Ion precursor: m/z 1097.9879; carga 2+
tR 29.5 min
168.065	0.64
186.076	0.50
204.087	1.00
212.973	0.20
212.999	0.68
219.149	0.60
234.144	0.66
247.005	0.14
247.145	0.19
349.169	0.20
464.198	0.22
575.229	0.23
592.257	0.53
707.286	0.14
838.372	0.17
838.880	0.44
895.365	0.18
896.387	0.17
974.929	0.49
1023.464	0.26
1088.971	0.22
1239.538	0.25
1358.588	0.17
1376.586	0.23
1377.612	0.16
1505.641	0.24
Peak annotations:
* 234.144 = y2 +SK
* 349.169 = y3 +D
* 464.198 = y4 +D
* 592.257 = y5 +Q
* 707.286 = y6 +D
* 895.365 = y8 +ST
* 1023.464 = y9 +K
* 1239.538 = y11 +TD
* 1376.586 = y12 +H
* 1505.641 = y13 +E
* 838.372 = y15++ +GI
* 974.929 = y18++ +GTD
* 247.145 = b2 +FV
* 575.229 = y5-NH3
* 1358.588 = y12-H2O
* 219.149 = a2
* 1088.971 = p-H2O++
Assignment: FVGTDGIEHTDKSTDQDDSK (0.99)
PTMs: none
Molecular formula: C90H139N25O39
Matched intensity: 56%
Bonds covered: 12 of 19
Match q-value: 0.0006
Measured neutral mass: 2193.961 Da
Order not fixed by the main ion series: F1-V2, G3-D5, G6-I7, T10-D11, S13-T14, S19-K20

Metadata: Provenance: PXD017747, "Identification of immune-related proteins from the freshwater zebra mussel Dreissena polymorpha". Sample from Dreissena polymorpha. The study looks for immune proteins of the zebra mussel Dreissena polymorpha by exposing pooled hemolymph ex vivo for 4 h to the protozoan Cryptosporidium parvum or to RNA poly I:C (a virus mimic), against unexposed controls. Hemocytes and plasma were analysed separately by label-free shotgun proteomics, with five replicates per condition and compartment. Proteins were digested with trypsin. The peptides were measured on Q Exactive HF.